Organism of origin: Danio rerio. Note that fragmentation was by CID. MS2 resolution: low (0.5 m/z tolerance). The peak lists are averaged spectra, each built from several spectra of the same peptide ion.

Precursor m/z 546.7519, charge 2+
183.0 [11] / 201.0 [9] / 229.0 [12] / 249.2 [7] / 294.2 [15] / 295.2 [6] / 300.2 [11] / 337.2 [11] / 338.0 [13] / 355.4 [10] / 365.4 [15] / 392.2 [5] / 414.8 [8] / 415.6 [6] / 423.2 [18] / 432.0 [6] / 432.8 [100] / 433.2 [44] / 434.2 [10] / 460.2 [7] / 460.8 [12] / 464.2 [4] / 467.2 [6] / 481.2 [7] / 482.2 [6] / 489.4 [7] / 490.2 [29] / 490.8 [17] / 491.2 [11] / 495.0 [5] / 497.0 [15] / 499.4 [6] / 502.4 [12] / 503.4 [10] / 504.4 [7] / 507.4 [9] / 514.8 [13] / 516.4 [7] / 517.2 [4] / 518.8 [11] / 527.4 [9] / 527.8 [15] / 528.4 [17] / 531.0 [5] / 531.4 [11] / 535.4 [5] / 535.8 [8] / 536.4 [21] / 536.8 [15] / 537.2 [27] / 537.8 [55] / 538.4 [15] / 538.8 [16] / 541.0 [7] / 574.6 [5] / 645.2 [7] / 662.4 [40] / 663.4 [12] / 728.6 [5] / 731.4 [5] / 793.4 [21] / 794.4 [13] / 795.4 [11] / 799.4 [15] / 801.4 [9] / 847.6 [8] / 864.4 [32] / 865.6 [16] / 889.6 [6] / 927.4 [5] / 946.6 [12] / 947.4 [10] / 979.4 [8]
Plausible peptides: {"LDAMC(cam)HAFK": "99%"}
Monoisotopic mass: 1091.4892 Da
Share of listed intensity explained: 38%
Backbone bonds with an ion: 8 of 8
Order not shown by the fragments: none
Fragment annotation:
y2: 294.2
b3: 300.2
y3: 365.4
y7++: 432.8
y4: 502.4
p-H2O++: 537.8
y5: 662.4
y5 iso1: 663.4
y6: 793.4
y6 iso1: 794.4
b7: 799.4
y7: 864.4
y7 iso1: 865.6
b8: 946.6
y8: 979.4